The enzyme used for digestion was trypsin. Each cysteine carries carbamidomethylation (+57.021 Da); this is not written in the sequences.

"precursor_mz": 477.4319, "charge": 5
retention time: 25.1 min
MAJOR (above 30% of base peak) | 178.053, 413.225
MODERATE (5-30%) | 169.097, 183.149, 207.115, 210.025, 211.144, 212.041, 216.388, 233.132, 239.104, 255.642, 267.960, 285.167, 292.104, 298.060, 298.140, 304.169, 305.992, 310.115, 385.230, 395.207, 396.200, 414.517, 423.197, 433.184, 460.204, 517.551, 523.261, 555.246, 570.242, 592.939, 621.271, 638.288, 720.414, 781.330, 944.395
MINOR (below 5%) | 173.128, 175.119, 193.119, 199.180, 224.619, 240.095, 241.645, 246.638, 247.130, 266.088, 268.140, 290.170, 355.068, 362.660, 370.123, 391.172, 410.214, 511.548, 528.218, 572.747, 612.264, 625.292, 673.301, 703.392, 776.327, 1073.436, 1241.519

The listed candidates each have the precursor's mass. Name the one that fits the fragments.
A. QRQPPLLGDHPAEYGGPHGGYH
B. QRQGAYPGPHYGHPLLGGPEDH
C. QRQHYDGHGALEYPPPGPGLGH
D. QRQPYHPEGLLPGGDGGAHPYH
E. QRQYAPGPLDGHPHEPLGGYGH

Result: A, QRQPPLLGDHPAEYGGPHGGYH.

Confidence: 0.99
Peak identities:
- 433.18: y4
- 570.24: y5
- 362.66: y7(2+)
- 781.33: y8
- 391.17: y8(2+)
- 944.40: y9
- 1073.44: y10
- 572.75: y11(2+)
- 1241.52: y12
- 621.27: y12(2+)
- 414.52: y12(3+)
- 460.20: y13(3+)
- 517.55: y15(3+)
- 555.25: y16(3+)
- 592.94: y17(3+)
- 625.29: y18(3+)
- 285.17: b2
- 413.23: b3
- 207.12: b3(2+)
- 255.64: b4(2+)
- 304.17: b5(2+)
- 720.41: b6
- 528.22: y10-18(2+)
- 612.26: y12-18(2+)
- 268.14: b2-17
- 396.20: b3-17
- 246.64: b4-18(2+)
- 247.13: b4-17(2+)
- 703.39: b6-17
- 385.23: a3
- 169.10: int. PA
- 183.15: int. PL-28
- 211.14: int. PL
- 298.14: int. PAE
- 310.12: int. GDH
- 423.20: int. LGDH